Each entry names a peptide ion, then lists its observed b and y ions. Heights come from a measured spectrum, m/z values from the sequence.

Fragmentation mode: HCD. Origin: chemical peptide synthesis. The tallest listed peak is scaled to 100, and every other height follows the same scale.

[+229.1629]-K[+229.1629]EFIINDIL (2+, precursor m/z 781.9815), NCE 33
(245.1860 1) (y2);
(488.8152 11) (b4²⁺);
(545.3572 11) (b5²⁺);
(602.3787 8) (b6²⁺);
(659.8922 100) (b7²⁺);
(716.4342 21) (b8²⁺);
(863.5391 1) (b3);
(976.6232 2) (b4);
(1089.7073 2) (b5);
(1318.7771 2) (b7)

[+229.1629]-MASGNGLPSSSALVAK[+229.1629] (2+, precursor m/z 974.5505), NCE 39
(361.2107 59) (b1);
(376.2757 63) (y1);
(432.2478 38) (b2);
(447.3128 55) (y2);
(519.2798 24) (b3);
(546.3813 29) (y3);
(576.3013 17) (b4);
(659.4653 14) (y4);
(690.3442 48) (b5);
(730.5024 10) (y5);
(747.3657 100) (b6);
(817.5345 6) (y6);
(860.4498 68) (b7);
(904.5665 5) (y7);
(991.5985 4) (y8);
(1044.5345 4) (b9);
(1088.6512 29) (y9);
(1131.5665 4) (b10);
(1201.7354 1) (y10);
(1218.5986 6) (b11);
(1258.7568 2) (y11);
(1289.6357 8) (b12);
(1402.7197 4) (b13);
(1501.7882 2) (b14)

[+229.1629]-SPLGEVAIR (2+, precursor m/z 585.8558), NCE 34
(175.1190 60) (y1);
(288.2030 5) (y2);
(317.2022 83) (b1);
(359.2401 3) (y3);
(427.7584 5) (y8²⁺);
(458.3085 46) (y4);
(527.3391 8) (b3);
(584.3605 7) (b4);
(644.3726 10) (y6);
(713.4031 62) (b5);
(757.4567 5) (y7);
(812.4716 25) (b6);
(854.5094 100) (y8);
(883.5087 61) (b7);
(996.5927 24) (b8)

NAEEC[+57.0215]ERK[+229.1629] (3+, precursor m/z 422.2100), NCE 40
(186.0873 9) (b2);
(266.6920 28) (y2²⁺);
(315.1299 3) (b3);
(331.2133 24) (y3²⁺);
(376.2757 47) (y1);
(411.2287 53) (y4²⁺);
(475.7500 100) (y5²⁺);
(540.2713 80) (y6²⁺);
(575.7899 43) (y7²⁺)

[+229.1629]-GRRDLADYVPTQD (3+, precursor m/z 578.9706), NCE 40
(134.0448 5) (y1);
(262.1034 5) (y2);
(300.2006 3) (b3²⁺);
(357.7141 4) (b4²⁺);
(363.1510 2) (y3);
(414.2561 1) (b5²⁺);
(443.2928 1) (b2);
(449.7747 4) (b6²⁺);
(460.2038 4) (y4);
(507.2881 100) (b7²⁺);
(588.8198 37) (b8²⁺);
(638.3540 16) (b9²⁺);
(686.8804 2) (b10²⁺)

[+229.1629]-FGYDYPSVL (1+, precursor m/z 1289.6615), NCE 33
(377.2386 8) (b1);
(415.2551 3) (y4);
(434.2601 8) (b2);
(578.3184 2) (y5);
(597.3234 8) (b3);
(712.3503 100) (b4);
(875.4137 29) (b5);
(972.4664 4) (b6);
(1059.4985 8) (b7);
(1158.5669 5) (b8)

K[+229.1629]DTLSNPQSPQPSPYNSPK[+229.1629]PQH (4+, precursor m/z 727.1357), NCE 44
(156.0768 100) (y1);
(284.1353 4) (y2);
(381.1881 41) (y3);
(418.2530 5) (y5²⁺);
(461.7690 6) (y6²⁺);
(473.2921 61) (b2);
(493.2794 5) (b7²⁺);
(518.7905 8) (y7²⁺);
(574.3398 56) (b3);
(600.3221 6) (y8²⁺);
(648.8485 37) (y9²⁺);
(649.3511 29) (b10²⁺);
(687.4238 29) (b4);
(692.3646 10) (y10²⁺);
(738.4460 11) (y4);
(740.8909 18) (y11²⁺);
(774.4559 22) (b5);
(835.4988 46) (y5);
(888.4988 58) (b6);
(922.5308 21) (y6);
(1036.5737 12) (y7);
(1297.6949 12) (b10);
(1480.7745 8) (y11)